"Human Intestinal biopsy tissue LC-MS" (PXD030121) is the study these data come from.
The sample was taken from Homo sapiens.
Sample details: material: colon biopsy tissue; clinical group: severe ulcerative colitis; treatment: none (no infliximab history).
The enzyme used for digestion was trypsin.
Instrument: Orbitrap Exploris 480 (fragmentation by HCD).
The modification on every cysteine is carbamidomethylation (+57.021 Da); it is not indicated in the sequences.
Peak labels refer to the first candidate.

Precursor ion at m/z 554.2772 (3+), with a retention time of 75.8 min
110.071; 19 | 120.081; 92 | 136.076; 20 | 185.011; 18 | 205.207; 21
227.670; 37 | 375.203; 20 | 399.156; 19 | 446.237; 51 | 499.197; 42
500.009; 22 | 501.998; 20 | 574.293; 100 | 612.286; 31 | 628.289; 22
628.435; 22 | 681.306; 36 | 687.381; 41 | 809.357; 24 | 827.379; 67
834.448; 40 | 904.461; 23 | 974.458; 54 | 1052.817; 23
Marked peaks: 120.08: F immonium, 375.20: y3, 446.24: y4, 499.20: b4-H2O, 574.29: y5, 612.29: b5-H2O, 681.31: b6-H2O, 687.38: y6, 809.36: b7-H2O, 827.38: b7, 834.45: y7, 974.46: b8
Proposed peptide: QMEQIS[Dehydrated]QFLQAAER
Posterior probability: 0.55
Close rivals: QME[Dehydrated]QISQFLQAAER (0.30); something else (0.15)
Source protein: Transgelin-2 (TAGLN2, P37802)
Organism: Homo sapiens
Observed mass: 1659.810 Da